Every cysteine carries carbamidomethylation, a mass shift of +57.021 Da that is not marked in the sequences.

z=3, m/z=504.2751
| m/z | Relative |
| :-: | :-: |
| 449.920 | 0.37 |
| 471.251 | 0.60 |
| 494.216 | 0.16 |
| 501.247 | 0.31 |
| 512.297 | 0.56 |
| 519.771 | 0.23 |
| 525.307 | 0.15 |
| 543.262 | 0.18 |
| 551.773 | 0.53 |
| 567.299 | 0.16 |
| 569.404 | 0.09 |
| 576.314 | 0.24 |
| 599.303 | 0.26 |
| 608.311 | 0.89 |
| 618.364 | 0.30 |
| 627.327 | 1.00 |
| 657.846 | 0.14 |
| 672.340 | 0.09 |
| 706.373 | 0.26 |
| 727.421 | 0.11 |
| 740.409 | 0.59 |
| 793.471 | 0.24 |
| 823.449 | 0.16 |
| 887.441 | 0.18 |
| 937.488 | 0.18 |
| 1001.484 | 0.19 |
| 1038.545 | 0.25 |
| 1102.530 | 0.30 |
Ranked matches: {"VPVLTNM[Oxidation]LDSHLR": "99%"}
Modifications: oxidation on M7; Formula: C65H111N19O20S; Calculated monoisotopic mass: 1509.7973 Da; Share of listed intensity explained: 81%; Cleavages seen: 9 of 12; Observed mass: 1509.803 Da; Residues whose order the peaks leave open: S10-R13
Annotation:
* 471.251 = y12^3
* 501.247 = y8^2
* 512.297 = y4
* 519.771 = y9-CH4SO^2
* 525.307 = int. PVLTN
* 543.262 = y9-NH3^2
* 551.773 = y9^2
* 576.314 = y10-CH4SO^2
* 599.303 = y10-H2O^2
* 608.311 = y10^2
* 627.327 = y5
* 657.846 = y11^2
* 672.340 = int. PVLTNM[Oxidation]
* 706.373 = y12^2
* 740.409 = y6
* 823.449 = y7-CH4SO
* 887.441 = y7
* 937.488 = y8-CH4SO
* 1001.484 = y8
* 1102.530 = y9

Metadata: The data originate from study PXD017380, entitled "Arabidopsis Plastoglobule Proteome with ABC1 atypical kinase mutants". Taxonomy: Arabidopsis thaliana. Sample conditions: strain: Col-0; time: 2.5 weeks growth; medium: soil, 16 hour photoperiod. Proteolysis was carried out with trypsin. Data acquired on Q Exactive.